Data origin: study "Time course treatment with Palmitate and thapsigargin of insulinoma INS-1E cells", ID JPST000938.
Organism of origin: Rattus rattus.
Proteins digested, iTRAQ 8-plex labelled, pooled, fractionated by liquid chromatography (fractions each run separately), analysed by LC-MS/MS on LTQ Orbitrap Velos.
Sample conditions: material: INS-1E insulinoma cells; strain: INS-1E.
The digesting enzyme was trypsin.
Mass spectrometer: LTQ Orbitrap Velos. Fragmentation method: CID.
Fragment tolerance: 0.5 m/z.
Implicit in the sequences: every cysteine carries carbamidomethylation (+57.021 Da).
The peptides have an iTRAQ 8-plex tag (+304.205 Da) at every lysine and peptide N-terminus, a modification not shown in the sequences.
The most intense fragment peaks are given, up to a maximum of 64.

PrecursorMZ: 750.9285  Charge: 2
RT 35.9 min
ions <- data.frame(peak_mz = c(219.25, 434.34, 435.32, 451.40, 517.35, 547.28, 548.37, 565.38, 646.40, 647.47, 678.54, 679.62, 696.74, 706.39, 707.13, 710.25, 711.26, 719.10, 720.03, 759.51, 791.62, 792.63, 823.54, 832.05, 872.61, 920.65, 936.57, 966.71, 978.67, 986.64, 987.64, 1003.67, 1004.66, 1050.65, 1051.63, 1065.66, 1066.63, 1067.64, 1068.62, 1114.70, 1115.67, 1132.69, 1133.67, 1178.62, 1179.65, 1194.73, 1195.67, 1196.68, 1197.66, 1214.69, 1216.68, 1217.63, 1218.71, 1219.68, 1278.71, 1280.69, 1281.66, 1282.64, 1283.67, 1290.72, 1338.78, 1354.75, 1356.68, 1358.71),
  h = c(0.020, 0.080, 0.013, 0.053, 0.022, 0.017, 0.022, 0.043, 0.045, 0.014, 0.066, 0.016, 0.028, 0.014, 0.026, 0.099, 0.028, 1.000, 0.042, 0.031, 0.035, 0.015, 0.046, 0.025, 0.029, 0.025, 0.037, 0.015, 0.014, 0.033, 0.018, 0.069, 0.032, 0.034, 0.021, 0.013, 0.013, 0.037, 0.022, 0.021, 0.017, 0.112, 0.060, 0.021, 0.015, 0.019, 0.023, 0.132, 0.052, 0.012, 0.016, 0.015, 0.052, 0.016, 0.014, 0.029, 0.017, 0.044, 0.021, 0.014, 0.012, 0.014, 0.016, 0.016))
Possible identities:
* EM(+15.99)EILNK (probable)
Chemical formula: C51[13C]14H113N15[15N]2O20S
Theoretical neutral mass: 1499.8479 Da
Error: -3.6 ppm
Matched intensity: 18%
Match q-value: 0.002
Measured neutral mass: 1499.842 Da
Peaks accounted for: 451.40 y_1 | 565.38 y_2 | 678.54 y_3 | 791.62 y_4 | 920.65 y_5 | 1067.64 y_6 | 710.25 b_3 | 823.54 b_4 | 936.57 b_5 | 548.37 y_2-NH3 | 679.62 y_3 iso1 | 711.26 b_3 iso1 | 792.63 y_4 iso1 | 1068.62 y_6 iso1